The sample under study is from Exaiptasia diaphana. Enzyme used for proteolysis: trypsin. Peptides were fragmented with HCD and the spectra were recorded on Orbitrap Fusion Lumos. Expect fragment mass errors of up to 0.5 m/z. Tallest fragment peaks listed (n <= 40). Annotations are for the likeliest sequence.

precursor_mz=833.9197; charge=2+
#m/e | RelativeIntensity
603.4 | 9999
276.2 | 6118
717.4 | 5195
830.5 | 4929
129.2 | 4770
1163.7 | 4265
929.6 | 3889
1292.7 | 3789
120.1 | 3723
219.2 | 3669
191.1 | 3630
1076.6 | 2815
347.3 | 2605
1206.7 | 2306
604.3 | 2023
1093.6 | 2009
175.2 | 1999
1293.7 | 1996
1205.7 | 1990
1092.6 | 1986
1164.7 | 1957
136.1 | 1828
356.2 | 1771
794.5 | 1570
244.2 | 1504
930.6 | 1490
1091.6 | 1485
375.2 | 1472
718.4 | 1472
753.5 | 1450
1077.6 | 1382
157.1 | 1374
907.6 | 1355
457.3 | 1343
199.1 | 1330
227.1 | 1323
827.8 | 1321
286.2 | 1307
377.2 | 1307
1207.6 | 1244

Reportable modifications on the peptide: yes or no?
Negative.

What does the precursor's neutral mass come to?
1665.825 Da, where the mass equals 2 times (m/z − 1.00728).

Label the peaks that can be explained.
120.1 [immonium F], 129.2 [y1-H2O], 191.1 [a2], 219.2 [b2], 276.2 [b3], 347.3 [a4], 375.2 [b4], 377.2 [y3], 603.4 [y5], 604.3 [y5 M+1], 717.4 [y6], 718.4 [y6 M+1], 830.5 [y7], 929.6 [y8], 930.6 [y8 M+1], 1076.6 [y9], 1077.6 [y9 M+1], 1163.7 [y10], 1164.7 [y10 M+1], 1292.7 [y11], 1293.7 [y11 M+1]

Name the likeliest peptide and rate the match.
AFGVESFVLNPEETK (prob. 99%)

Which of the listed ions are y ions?
y3, y5, y6, y7, y8, y9, y10 and y11.

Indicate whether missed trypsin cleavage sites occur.
Zero.

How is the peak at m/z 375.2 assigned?
The m/z 375.2 peak is b4, meaning the first 4 residues (AFGV), charge 1+.

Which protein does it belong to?
Sarcosine dehydrogenase (A0A913YA65), residues 168 to 182; the same sequence is also encoded elsewhere (other genes: 1).